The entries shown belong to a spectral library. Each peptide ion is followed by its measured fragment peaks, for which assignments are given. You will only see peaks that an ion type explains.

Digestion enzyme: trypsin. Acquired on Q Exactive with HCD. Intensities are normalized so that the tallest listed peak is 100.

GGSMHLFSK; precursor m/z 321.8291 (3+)
84.081 84 imm K-NH3
86.097 89 imm L/I
87.056 98 a2+
104.053 35 imm M
110.072 64 imm H
115.051 59 b2+
120.081 77 imm F
129.102 100 y1-H2O+
130.086 53 y1-NH3+
147.113 53 y1+
216.134 18 y2-H2O+
234.145 49 y2+
283.815 23 y7+++
316.182 77 y5++
338.127 10 int(SMH-H2O)
356.138 25 int(SMH)
381.213 45 y3+
381.701 54 y6++
398.218 8 int(HLF)
413.159 7 int(GSMH)
416.211 7 y7-H2O++
425.217 37 y7++
444.723 22 y8-H2O++
453.729 16 y8++
494.297 38 y4+
631.357 37 y5+
Estimated probability: 99%

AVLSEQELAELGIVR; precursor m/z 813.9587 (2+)
143.118 58 a2+
171.113 96 b2+
173.129 10 int(LS-CO)
175.119 42 y1+
183.113 8 int(LS-H2O)
201.123 35 int(LS)
217.082 12 int(SE)
240.098 9 int(EQ-H2O)
258.109 14 int(EQ)
274.188 24 y2+
284.197 35 b3+
327.130 22 int(SEQ-H2O)
345.140 12 int(SEQ)
353.218 13 b4-H2O+
371.230 21 b4+
387.271 11 y3+
444.293 59 y4+
474.182 8 int(SEQE)
482.267 12 b5-H2O+
500.277 8 b5+
555.322 10 y10-H2O++
557.377 42 y5+
686.421 61 y6+
757.463 100 y7+
870.545 77 y8+
999.585 76 y9+
1110.618 14 y10-NH3+
1127.644 75 y10+
1256.688 38 y11+
1326.702 9 y12-NH3+
1343.718 88 y12+
1456.801 23 y13+
Estimated probability: 99%

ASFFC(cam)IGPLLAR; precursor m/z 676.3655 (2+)
120.081 100 imm F
133.043 5 imm C(cam)
159.076 4 b2+
175.119 10 y1+
207.113 4 int(SF-CO)
235.108 3 int(SF)
246.156 9 y2+
267.149 11 int(FF-CO)
288.134 38 b3-H2O+
295.144 4 int(FF)
306.145 14 b3+
308.107 10 int(FC(cam))
359.240 4 y3+
421.193 3 int(FC(cam)I)
425.219 7 a4+
450.261 6 y8++
453.214 5 b4+
455.175 8 int(FFC(cam))
569.377 25 y5+
613.241 3 b5+
626.398 98 y6+
739.482 52 y7+
899.512 60 y8+
1046.581 30 y9+
1193.655 4 y10+
Estimated probability: 99%

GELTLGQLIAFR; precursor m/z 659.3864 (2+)
101.072 12 imm Q
102.056 14 imm E
120.081 38 imm F
143.118 8 int(LG-CO)
157.134 5 int(IA-CO)
159.077 12 a2+
171.113 10 int(LG)
175.119 30 y1+
185.129 7 int(IA)
186.087 5 int(GQ)
187.071 35 b2+
187.144 16 int(LT-CO)
197.129 15 int(LT-H2O)
215.139 28 int(LT)
243.132 6 int(EL)
272.164 7 a3+
299.173 8 int(LGQ)
300.155 20 b3+
322.188 10 y2+
383.192 22 b4-H2O+
393.224 22 y3+
401.203 19 b4+
496.275 7 b5-H2O+
506.309 15 y4+
619.393 19 y5+
747.455 13 y6+
787.449 5 y7-NH3+
804.473 100 y7+
917.557 40 y8+
1018.606 32 y9+
Estimated probability: 90%